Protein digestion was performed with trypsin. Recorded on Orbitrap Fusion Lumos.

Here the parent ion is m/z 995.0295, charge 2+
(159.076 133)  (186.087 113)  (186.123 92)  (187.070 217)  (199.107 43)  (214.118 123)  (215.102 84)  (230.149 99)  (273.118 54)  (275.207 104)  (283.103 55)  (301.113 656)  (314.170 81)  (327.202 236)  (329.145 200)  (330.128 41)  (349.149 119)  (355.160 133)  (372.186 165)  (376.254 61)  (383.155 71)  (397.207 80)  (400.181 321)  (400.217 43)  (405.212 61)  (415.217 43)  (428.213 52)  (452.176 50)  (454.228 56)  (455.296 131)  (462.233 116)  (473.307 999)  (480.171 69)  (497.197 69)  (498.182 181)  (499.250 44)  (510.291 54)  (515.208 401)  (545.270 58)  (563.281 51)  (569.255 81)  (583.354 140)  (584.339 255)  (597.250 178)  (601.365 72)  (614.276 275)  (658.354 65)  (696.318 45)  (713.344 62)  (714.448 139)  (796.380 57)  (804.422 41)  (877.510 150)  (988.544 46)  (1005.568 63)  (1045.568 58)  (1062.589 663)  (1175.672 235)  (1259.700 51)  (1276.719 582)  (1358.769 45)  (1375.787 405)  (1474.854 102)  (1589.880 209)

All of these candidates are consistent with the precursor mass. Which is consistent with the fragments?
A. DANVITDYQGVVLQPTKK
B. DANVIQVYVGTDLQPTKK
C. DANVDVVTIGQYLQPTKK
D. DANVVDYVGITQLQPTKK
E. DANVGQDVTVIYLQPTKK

Which one? C, DANVDVVTIGQYLQPTKK.

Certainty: 99%
Annotated peaks:
159.076 a2+
186.087 internal-AN
186.123 internal-NV-CO
187.070 b2+
199.107 internal-PT
214.118 internal-NV
215.102 internal-VD
230.149 internal-TK
273.118 a3+
275.207 y2+
283.103 b3-H2O+
301.113 b3+
314.170 internal-VDV
327.202 internal-PTK
329.145 internal-NVD
349.149 internal-GQY
372.186 a4+
376.254 y3+
383.155 b4-NH3+
400.181 b4+
400.217 internal-TIGQ
405.212 internal-QYL
415.217 internal-DVVT
428.213 internal-NVDV
455.296 y4-H2O+
462.233 internal-IGQY
473.307 y4+
497.197 b5-H2O+
498.182 b5-NH3+
515.208 b5+
583.354 y5-H2O+
584.339 y5-NH3+
597.250 b6-NH3+
601.365 y5+
614.276 b6+
696.318 b7-NH3+
713.344 b7+
714.448 y6+
796.380 b8-H2O+
877.510 y7+
988.544 y8-NH3+
1005.568 y8+
1045.568 y9-NH3+
1062.589 y9+
1175.672 y10+
1259.700 y11-NH3+
1276.719 y11+
1358.769 y12-NH3+
1375.787 y12+
1474.854 y13+
1589.880 y14+